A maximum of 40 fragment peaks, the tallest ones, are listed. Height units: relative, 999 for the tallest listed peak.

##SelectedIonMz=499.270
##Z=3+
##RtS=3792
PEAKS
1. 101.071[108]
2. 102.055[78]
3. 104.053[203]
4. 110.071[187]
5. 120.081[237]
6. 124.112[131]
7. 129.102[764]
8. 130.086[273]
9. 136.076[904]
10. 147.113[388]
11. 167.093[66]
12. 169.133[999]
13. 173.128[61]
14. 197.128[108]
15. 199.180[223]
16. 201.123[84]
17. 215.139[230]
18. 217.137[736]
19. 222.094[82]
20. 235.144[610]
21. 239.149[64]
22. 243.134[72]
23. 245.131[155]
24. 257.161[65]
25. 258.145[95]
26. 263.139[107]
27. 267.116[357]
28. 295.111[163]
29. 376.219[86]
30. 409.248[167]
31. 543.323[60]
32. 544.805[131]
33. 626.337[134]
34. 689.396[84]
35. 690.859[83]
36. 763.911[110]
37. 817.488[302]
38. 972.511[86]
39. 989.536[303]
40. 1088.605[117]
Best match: IMYVGDVRSVTQK
Reliability: 0.99
Calculated mass: 1494.7864 Da | Bond coverage: 6 of 12 | From protein: DNA (cytosine-5)-methyltransferase 3A (Dnmt3a, O88508) | Taxon: Mus musculus | Measured neutral mass: 1494.788 Da
Explained peaks: 101.071 (immonium Q), 104.053 (immonium M), 129.102 (y1-H2O), 130.086 (y1-NH3), 136.076 (immonium Y), 147.113 (y1), 173.128 (internal VT-CO), 201.123 (internal VT), 217.137 (a2), 235.144 (internal YV-CO), 245.131 (b2), 257.161 (y2-H2O), 258.145 (y2-NH3), 263.139 (internal YV), 267.116 (internal MY-CO), 295.111 (internal MY), 376.219 (y3), 409.248 (y7(2+)), 544.805 (y10(2+)), 626.337 (y11(2+)), 817.488 (y7), 972.511 (y9-NH3), 989.536 (y9), 1088.605 (y10)

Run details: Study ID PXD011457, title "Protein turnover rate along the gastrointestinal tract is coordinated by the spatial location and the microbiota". The specimen is from Mus musculus. Conditions of this sample: fraction: SAX fraction pH 11. Protein digestion was performed with trypsin. These are HCD spectra.